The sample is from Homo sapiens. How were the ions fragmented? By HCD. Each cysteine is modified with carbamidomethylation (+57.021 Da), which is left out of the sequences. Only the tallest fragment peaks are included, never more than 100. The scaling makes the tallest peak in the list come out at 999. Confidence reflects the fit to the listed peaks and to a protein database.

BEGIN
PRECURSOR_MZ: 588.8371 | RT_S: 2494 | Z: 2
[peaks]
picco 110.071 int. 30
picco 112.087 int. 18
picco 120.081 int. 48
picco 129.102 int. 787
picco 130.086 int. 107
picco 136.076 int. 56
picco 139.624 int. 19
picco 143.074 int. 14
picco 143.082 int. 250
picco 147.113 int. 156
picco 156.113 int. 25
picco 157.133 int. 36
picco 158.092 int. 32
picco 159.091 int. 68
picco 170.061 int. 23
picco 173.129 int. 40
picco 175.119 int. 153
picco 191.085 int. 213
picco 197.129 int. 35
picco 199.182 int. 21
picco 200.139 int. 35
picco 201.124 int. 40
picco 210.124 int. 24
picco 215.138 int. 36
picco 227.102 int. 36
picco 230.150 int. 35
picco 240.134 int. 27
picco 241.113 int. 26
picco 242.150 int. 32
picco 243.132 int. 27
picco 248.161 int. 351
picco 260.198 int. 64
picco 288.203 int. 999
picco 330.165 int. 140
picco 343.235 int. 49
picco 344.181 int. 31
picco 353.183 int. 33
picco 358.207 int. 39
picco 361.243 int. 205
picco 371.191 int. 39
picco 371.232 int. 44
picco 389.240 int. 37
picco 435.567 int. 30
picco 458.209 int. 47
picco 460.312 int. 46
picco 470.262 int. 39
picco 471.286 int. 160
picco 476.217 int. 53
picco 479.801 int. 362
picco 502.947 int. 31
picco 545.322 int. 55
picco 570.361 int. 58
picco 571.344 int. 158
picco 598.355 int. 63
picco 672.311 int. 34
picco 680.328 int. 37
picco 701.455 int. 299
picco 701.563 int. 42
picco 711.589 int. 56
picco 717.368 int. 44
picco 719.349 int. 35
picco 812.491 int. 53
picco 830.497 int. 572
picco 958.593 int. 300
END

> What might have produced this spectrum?
SMKELQVLTK
ID confidence: 99%
Not ruled out: nothing close

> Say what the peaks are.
[(129.102, "y1-H2O"), (130.086, "y1-NH3"), (147.113, "y1"), (191.085, "a2"), (197.129, "internal LT-H2O"), (215.138, "internal LT"), (230.150, "y2-H2O"), (242.150, "internal LQ"), (243.132, "internal EL"), (248.161, "y2"), (343.235, "y3-H2O"), (353.183, "internal ELQ-H2O"), (361.243, "y3"), (371.191, "internal ELQ"), (371.232, "internal KEL"), (458.209, "b4-H2O"), (460.312, "y4"), (470.262, "internal ELQV"), (471.286, "y8-NH3²⁺"), (476.217, "b4"), (479.801, "y8²⁺"), (545.322, "y9²⁺"), (570.361, "y5-H2O"), (571.344, "y5-NH3"), (701.455, "y6"), (812.491, "y7-H2O"), (830.497, "y7"), (958.593, "y8")]

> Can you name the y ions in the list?
y1, y2, y3, y4, y6, y7, y8 and y9.

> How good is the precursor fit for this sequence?
Theoretical m/z 588.8365; mass error +1.1 ppm.